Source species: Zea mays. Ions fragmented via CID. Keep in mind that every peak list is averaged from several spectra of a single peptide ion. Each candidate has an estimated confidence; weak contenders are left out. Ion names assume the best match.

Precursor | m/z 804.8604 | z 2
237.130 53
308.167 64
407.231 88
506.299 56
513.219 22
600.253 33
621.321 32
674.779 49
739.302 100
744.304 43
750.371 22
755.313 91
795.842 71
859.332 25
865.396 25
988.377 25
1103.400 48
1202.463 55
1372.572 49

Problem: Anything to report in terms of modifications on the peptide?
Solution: No, none.

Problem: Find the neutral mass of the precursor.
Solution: From (m/z − 1.00728) × 2 we get 1607.706 Da.

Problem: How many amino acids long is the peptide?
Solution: Length: 15 residues.

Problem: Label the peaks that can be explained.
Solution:
y4+: 513.219
y5+ +S: 600.253
y7+ +GS: 744.304
y8+ +D: 859.332
y9+ +E: 988.377
y10+ +D: 1103.400
y11+ +V: 1202.463
y13+ +AV: 1372.572
y14++ +H: 755.313
b2+ +VH: 237.130
b3+ +A: 308.167
b4+ +V: 407.231
b5+ +V: 506.299
b6+ +D: 621.321
b7+ +E: 750.371
b8+ +D: 865.396
b13++: 674.779
b14++ +E: 739.302
precursor-H2O++: 795.842

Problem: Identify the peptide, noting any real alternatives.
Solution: VHAVVDEDGSSHDEL
ID confidence: 99%

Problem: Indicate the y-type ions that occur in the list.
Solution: y4, y5, y7, y8, y9, y10, y11, y13 and y14.

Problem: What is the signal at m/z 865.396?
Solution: That peak, m/z 865.396, is b8+: the first 8 residues (VHAVVDED), charge 1+.

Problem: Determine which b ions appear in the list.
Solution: b2, b3, b4, b5, b6, b7, b8, b13 and b14.

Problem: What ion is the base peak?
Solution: The ion observed at m/z 739.302 is b14++. It represents the first 14 residues (VHAVVDEDGSSHDE), charge 2+.